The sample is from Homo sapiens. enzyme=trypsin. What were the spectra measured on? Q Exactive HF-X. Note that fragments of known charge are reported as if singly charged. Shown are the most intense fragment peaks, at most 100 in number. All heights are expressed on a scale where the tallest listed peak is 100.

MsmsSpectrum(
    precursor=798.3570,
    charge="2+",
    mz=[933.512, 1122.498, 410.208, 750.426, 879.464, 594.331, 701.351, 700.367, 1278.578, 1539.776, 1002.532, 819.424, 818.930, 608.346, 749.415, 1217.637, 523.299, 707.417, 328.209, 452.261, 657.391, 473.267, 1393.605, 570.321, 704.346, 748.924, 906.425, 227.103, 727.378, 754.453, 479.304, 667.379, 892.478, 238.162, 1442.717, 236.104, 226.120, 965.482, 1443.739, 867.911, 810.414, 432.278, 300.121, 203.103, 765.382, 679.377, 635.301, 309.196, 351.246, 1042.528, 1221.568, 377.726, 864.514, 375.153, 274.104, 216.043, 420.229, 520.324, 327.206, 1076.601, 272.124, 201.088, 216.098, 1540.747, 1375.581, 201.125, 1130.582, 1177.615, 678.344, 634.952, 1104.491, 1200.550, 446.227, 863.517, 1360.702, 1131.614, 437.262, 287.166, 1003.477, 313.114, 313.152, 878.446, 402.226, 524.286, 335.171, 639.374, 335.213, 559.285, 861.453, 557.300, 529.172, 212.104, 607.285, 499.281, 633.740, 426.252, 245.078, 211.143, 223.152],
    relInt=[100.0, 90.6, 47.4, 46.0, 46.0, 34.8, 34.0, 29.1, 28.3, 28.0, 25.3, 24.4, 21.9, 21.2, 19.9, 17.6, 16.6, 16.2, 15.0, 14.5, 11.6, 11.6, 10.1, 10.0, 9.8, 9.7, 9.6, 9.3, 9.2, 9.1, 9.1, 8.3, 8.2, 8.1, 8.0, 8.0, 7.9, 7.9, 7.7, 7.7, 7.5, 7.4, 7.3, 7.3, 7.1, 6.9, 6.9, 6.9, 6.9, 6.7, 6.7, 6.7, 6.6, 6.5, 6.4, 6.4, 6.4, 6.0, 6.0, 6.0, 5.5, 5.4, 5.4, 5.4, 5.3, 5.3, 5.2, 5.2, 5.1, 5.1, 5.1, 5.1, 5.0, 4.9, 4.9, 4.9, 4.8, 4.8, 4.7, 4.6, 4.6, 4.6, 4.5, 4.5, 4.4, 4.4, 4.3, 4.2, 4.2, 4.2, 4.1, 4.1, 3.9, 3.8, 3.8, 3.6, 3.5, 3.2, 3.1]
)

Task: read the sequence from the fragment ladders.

With a charge of 2+, the precursor at m/z 798.3570 amounts to 1594.699 Da as a neutral molecule.

y series, C-terminal end first, starting from the mass of water plus a proton (19.018):
y(n) 410.208: +391.190 = an unread stretch
y(n) 523.299: +113.091 = L/I
y(n) 594.331: +71.032 = A
y(n) 750.426: +156.095 = a gap (could be R, or G + V, in either order)
y(n) 879.464: +129.038 = E
y(n) 1122.498: +243.034 = Y(+79.97)
y(n) 1221.568: +99.070 = V
y(n) 1278.578: +57.010 = G
y(n) 1393.605: +115.027 = D
Difference between MH+ and the last y ion: 202.10 = possibly T + T

b series, reading in from the N-terminus, initial value a proton (1.007):
b2 203.103: +202.096 = a gap (could be A + M, or C + V, or T + T, in either order)
b4 375.153: +172.050 = a gap (could be D + G, in either order)

Putting the steps together: [202.096 Da]DGVY[+79.9663]E[156.095 Da]AL[391.190 Da]. This is not a full sequence. Mass does not tell L from I, so L stands for either.

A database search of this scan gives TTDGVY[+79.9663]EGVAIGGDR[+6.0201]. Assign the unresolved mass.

202.096: TT, 202.095 by calculation
156.095: GV, 156.090 by calculation
391.190: GGDR[+6.0201], 391.191 by calculation
Whole peptide: calculated 1594.697 Da, measured 1594.699.

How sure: 99%
Peak assignments:
410.208,y4
523.299,y5
594.331,y6
750.426,y8
879.464,y9
1122.498,y10
1221.568,y11
1278.578,y12
1393.605,y13
203.103,b2
375.153,b4
335.171,y3-H2O
861.453,y9-H2O
1104.491,y10-H2O
1375.581,y13-H2O
300.121,b3-H2O
272.124,int. DGV
274.104,int. TDG
529.172,int. GVY[+79.9663]E
216.043,Y(ph) immonium